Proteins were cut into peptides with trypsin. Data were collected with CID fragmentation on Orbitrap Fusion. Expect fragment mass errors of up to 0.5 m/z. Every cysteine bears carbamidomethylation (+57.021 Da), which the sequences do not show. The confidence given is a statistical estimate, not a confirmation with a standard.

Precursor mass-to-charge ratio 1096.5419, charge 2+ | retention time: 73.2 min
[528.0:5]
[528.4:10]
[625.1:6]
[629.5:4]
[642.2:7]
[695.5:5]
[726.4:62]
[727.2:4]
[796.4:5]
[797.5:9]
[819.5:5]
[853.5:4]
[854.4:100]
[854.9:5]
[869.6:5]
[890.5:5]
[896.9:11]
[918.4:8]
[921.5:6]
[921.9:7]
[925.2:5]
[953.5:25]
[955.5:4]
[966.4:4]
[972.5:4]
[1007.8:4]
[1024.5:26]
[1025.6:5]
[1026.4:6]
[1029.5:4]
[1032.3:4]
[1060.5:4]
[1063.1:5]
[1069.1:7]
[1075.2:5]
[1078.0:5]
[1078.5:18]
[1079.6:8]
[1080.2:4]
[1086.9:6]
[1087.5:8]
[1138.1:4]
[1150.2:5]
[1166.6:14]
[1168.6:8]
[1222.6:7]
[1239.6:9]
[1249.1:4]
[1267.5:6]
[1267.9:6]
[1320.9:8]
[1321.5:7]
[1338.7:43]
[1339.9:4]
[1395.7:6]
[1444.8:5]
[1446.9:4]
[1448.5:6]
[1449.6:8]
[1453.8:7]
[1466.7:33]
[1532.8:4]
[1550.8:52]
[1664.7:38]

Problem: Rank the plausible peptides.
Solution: AAAWQNPDATAAAVGAPTPQQR (confident)

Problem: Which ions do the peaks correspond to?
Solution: 726.4 is y(6), 797.5 is y(7) +A, 953.5 is y(9) +VG, 1024.5 is y(10) +A, 1166.6 is y(12) +AA, 1338.7 is y(14) +AT, 1453.8 is y(15) +D, 1550.8 is y(16) +P, 1664.7 is y(17) +N, 896.9 is y(18)²⁺ +Q, 642.2 is b(6), 1026.4 is b(10), 1168.6 is b(12) +AA, 1239.6 is b(13) +A, 1395.7 is b(15) +VG, 1466.7 is b(16) +A, 1078.5 is y(11)-NH3, 1532.8 is y(16)-H2O, 1222.6 is b(13)-NH3, 1449.6 is b(16)-NH3, 528.4 is y(4) or b(5), 854.4 is y(8) or b(8), 1079.6 is y(11)-NH3 13C

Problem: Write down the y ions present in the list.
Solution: y6, y7, y9, y10, y12, y14, y15, y16, y17 and y18.

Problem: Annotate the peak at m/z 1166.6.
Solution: The ion observed at m/z 1166.6 is y(12). It represents the last 12 residues (AAAVGAPTPQQR), charge 1+.